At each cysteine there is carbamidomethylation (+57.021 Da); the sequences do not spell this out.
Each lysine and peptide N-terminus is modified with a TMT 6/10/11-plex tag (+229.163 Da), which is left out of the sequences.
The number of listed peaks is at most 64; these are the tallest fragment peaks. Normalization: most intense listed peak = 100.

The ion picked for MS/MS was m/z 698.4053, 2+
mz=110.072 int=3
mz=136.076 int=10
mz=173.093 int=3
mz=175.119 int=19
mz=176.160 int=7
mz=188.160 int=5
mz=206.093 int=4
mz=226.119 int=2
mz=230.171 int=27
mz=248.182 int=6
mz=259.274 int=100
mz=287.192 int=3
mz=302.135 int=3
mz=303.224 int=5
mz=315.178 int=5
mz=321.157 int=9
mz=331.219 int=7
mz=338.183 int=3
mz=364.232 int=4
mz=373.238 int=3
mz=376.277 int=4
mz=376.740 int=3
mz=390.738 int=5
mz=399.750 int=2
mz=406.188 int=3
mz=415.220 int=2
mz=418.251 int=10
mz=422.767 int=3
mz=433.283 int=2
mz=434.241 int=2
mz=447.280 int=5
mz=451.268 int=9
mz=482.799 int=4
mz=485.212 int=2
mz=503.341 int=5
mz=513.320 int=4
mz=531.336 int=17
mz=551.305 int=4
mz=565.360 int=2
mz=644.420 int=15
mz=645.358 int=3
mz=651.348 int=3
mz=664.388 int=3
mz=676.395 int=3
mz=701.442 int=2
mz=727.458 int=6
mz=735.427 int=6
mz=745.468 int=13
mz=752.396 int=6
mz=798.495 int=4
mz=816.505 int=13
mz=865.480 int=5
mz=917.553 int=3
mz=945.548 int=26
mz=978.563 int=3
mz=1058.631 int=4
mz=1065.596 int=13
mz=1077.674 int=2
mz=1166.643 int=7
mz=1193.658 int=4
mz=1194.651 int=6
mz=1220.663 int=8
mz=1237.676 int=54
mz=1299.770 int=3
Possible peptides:
1) TSLITAEIYR [0.99]
Modifications: only the fixed ones
Calculated mass: 1394.7972 Da
Error: -0.8 ppm
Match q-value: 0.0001
Organism: Bacillus subtilis
Neutral mass: 1394.796 Da
Stretches of unproven order: none
Annotated peaks:
imm Y 136.076
y_1 175.119
intact tag 230.171
internal TAE 302.135
a_1 303.224
y_2-17 321.157
b_1 331.219
y_2 338.183
internal ITAE 415.220
b_2 418.251
y_3-17 434.241
y_3 451.268
a_3 503.341
b_3-18 513.320
b_3 531.336
b_4 644.420
y_5 651.348
b_5-18 727.458
b_5 745.468
y_6 752.396
b_6-18 798.495
b_6 816.505
y_7 865.480
a_7 917.553
b_7 945.548
y_8 978.563
b_8 1058.631
y_9 1065.596

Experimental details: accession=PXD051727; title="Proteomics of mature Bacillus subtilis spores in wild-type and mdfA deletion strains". organism=Bacillus subtilis PY79. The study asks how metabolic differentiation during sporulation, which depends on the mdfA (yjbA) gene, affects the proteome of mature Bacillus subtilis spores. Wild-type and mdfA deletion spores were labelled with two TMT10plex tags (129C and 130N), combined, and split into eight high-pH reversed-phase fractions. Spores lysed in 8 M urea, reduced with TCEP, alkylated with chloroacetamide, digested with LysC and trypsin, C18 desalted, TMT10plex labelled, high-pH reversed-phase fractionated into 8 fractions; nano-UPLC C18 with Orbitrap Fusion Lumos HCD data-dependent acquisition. Experimental condition: strain: PY79; material: mature spores; extract: high pH reversed-phase peptide fraction; fraction: 4. The digestion used trypsin.